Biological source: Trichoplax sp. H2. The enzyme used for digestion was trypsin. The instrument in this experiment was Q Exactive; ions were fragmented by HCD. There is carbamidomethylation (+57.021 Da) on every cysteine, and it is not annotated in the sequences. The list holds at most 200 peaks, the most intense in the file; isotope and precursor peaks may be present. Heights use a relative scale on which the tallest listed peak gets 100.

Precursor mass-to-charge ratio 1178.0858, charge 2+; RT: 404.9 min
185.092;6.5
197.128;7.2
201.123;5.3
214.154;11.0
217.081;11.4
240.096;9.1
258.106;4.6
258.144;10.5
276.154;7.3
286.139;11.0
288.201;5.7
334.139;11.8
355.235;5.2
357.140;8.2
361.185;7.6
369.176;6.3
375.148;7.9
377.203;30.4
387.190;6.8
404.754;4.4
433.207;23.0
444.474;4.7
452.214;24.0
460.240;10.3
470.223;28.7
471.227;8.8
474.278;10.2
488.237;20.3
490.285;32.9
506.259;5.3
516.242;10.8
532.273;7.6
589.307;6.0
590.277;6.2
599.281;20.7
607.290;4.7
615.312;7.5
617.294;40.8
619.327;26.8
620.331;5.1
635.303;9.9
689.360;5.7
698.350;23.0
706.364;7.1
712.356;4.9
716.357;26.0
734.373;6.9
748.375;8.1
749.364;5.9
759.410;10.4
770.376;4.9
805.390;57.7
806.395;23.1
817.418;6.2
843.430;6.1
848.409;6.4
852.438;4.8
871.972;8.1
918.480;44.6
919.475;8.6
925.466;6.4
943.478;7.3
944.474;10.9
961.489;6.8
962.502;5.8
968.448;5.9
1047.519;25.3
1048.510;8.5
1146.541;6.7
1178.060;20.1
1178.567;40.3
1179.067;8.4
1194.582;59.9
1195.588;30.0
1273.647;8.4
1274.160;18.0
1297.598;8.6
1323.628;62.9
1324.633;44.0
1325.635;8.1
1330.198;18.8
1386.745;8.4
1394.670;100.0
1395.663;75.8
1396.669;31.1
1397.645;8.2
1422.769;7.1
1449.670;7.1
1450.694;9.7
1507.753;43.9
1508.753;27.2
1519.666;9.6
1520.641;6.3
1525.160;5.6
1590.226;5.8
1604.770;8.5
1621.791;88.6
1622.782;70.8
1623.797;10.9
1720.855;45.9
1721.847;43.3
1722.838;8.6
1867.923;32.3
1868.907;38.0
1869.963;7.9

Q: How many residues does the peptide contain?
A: The peptide is 21 residues long.

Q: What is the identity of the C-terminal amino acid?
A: That is lysine (K).

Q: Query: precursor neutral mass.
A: 2354.157 Da, which is the difference m/z − 1.00728 multiplied by 2.

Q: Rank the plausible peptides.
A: TTN(deam)GLFVNLAEFELGEELTEK (very high, 98%)

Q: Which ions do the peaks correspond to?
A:
| m/z | ion |
|---|---|
| 185.092 | b2-H2O |
| 217.081 | internal TN(deam) |
| 258.144 | y2-H2O |
| 276.154 | y2 |
| 286.139 | internal N(deam)GL |
| 357.140 | b4-H2O |
| 361.185 | internal FVN |
| 375.148 | b4 |
| 377.203 | y3 |
| 433.207 | internal N(deam)GLF |
| 460.240 | a5 |
| 470.223 | b5-H2O |
| 471.227 | b5-H2O isotope |
| 488.237 | b5 |
| 490.285 | y4 |
| 617.294 | b6-H2O |
| 619.327 | y5 |
| 620.331 | y5 isotope |
| 635.303 | b6 |
| 716.357 | b7-H2O |
| 734.373 | b7 |
| 748.375 | y6 |
| 805.390 | y7 |
| 806.395 | y7 isotope |
| 848.409 | b8 |
| 918.480 | y8 |
| 925.466 | y16-H2O++ |
| 943.478 | b9-H2O |
| 944.474 | b9-NH3 |
| 961.489 | b9 |
| 1047.519 | y9 |
| 1194.582 | y10 |
| 1195.588 | y10 isotope |
| 1323.628 | y11 |
| 1324.633 | y11 isotope |
| 1325.635 | y11 2nd isotope |
| 1394.670 | y12 |
| 1395.663 | y12 isotope |
| 1396.669 | y12 2nd isotope |
| 1507.753 | y13 |
| 1508.753 | y13 isotope |
| 1604.770 | y14-NH3 |
| 1621.791 | y14 |
| 1622.782 | y14 isotope |
| 1623.797 | y14 2nd isotope |
| 1720.855 | y15 |
| 1721.847 | y15 isotope |
| 1722.838 | y15 2nd isotope |
| 1867.923 | y16 |

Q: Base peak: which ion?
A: What appears at m/z 1394.670 is y12, namely the last 12 residues (AEFELGEELTEK), charge 1+.

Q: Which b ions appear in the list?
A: b4, b5, b6, b7, b8 and b9.